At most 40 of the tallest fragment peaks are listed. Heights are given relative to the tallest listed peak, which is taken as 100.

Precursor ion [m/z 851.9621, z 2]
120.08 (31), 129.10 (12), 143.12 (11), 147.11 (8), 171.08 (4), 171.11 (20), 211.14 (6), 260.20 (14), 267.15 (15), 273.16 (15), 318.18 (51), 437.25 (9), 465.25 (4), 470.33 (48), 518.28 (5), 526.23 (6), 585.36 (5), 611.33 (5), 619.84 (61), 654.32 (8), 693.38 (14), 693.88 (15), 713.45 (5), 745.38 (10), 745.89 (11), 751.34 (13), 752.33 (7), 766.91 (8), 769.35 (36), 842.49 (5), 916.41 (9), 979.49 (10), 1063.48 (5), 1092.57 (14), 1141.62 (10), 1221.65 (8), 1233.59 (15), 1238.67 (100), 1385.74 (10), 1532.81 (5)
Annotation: {"y1 +K": 147.11, "y2 +L": 260.20, "y4 +PL": 470.33, "y5 +D": 585.36, "y6 +K": 713.45, "y7 +E": 842.49, "y10 +GNQ": 1141.62, "y11 +P": 1238.67, "y11^2": 619.84, "y12 +F": 1385.74, "y12^2": 693.38, "y13 +F": 1532.81, "y13^2": 766.91, "b2 +AV": 171.11, "b3 +F": 318.18, "b4 +F": 465.25, "b11": 1233.59, "y1-18": 129.10, "y11-17": 1221.65, "y11-17^2": 611.33, "a2": 143.12, "a4": 437.25, "int(PL)": 211.14, "int(PGNQE)": 526.23, "int(PGNQEK)": 654.32, "imm F": 120.08, "y12^2 M+1": 693.88}
Candidate peptides: {"AVFFPGNQEKDPLLK": 0.99}
Chemical formula: C80H123N19O22; Calculated monoisotopic mass: 1701.9090 Da; Precursor mass error: +0.4 ppm; Share of listed intensity explained: 76%; Bond coverage: 10 of 14; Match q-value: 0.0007; Residues the ladder does not order: A1-V2, G6-Q8, P12-L13

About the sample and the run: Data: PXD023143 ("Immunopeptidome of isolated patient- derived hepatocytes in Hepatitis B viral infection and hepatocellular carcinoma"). Origin (species): Homo sapiens. Conditions of this sample: extract: HLA-I bound peptides (immunoprecipitation). A protease was not used on the sample before the peptides were measured. Acquisition: HCD on Orbitrap Fusion Lumos.